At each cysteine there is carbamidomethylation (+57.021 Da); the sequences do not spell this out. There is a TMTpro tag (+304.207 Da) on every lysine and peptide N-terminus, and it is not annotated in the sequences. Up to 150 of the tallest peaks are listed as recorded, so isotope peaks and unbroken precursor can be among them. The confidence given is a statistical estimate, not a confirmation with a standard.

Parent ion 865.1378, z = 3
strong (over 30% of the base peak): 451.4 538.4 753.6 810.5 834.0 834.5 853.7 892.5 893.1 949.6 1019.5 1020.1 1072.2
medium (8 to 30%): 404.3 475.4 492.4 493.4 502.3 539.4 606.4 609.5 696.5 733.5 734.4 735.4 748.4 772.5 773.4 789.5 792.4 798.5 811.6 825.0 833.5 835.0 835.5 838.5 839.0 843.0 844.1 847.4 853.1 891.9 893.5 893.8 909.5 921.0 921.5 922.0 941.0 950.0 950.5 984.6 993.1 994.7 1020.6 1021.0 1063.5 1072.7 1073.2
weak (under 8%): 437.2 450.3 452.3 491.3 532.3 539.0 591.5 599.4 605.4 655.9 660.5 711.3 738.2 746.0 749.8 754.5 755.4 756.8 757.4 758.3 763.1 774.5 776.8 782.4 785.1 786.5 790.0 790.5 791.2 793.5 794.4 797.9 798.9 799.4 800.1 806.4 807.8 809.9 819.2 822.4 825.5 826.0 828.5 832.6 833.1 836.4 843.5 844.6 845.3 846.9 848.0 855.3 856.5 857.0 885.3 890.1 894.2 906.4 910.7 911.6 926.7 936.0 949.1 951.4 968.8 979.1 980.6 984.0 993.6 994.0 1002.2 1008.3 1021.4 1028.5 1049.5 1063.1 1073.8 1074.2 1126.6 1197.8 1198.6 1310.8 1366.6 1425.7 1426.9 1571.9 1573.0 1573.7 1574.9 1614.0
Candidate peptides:
* VAPAEPQEALDSTAVGGSASK	near certain, 99%
PTMs: only the fixed ones
Formula: C99[13C]14H187N25[15N]4O39
Calculated mass: 2592.3892 Da
Mass error: +0.9 ppm
Intensity explained: 40%
Backbone bonds with an ion: 13 of 20
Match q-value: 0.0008
Measured neutral mass: 2592.392 Da
Annotation: b(1) = 404.3, y(1) = 451.4, y(1) 13C = 452.3, b(2) = 475.4, y(2) = 538.4, y(3) = 609.5, y(4) = 696.5, y(13)^2 = 734.4, y(5) = 753.6, b(5) = 772.5, b(5) 13C = 773.4, y(6)-H2O = 792.4, y(6) = 810.5, y(6) 13C = 811.6, b(14)-H2O^2 = 834.0, b(14)^2 = 843.0, b(15)^2 = 892.5, y(7) = 909.5, y(7) 13C = 910.7, y(16)^2 = 911.6, b(16)^2 = 921.0, b(17)^2 = 949.6, b(18)^2 = 993.1, b(19)-H2O^2 = 1019.5, b(20)^2 = 1072.2, b(8) = 1126.6, b(9) = 1197.8, b(10) = 1310.8

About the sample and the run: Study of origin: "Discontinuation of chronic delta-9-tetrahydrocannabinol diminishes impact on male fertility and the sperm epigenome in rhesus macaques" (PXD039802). The material is from Macaca mulatta. Digestion of the proteins employed trypsin. Recorded on Orbitrap Fusion. Fragment m/z values are accurate only to about 0.5.